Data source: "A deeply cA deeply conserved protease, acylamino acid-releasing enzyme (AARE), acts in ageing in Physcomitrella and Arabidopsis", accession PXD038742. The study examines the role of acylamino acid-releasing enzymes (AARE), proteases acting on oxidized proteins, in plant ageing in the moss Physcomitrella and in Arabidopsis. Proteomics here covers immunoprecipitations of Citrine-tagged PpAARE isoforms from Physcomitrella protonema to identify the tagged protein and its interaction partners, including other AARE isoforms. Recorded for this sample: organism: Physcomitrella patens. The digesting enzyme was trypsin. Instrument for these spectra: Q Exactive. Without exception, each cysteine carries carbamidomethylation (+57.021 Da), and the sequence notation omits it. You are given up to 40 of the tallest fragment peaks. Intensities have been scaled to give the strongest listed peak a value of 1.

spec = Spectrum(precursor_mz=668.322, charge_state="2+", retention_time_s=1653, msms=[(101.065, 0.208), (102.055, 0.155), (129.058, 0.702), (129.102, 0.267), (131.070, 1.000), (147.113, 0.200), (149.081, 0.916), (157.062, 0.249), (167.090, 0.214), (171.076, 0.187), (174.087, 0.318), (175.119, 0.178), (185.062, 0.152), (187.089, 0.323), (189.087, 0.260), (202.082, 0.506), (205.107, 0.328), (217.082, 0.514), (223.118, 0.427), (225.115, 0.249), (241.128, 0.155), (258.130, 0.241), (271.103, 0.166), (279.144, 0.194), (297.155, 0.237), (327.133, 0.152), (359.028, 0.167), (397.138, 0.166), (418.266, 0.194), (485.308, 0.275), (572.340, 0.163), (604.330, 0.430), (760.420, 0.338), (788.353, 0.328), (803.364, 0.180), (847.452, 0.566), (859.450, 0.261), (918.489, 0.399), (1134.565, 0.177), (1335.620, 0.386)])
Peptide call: NSSEASGVGEASIK - 0.99
Modifications: none
Share of listed intensity explained: 30%
Bonds covered: 7 of 13
Precursor neutral mass: 1334.629 Da
Order taken from the database: N1-S2, S3-E4, G7-V8, G9-E10, A11-I13
Assigned peaks: imm(E) at 102.055, y1-H2O at 129.102, y1 at 147.113, a2 at 174.087, b2 at 202.082, b3-H2O at 271.103, y4 at 418.266, y6 at 604.330, y8 at 760.420, y9 at 847.452, y10 at 918.489, y12 at 1134.565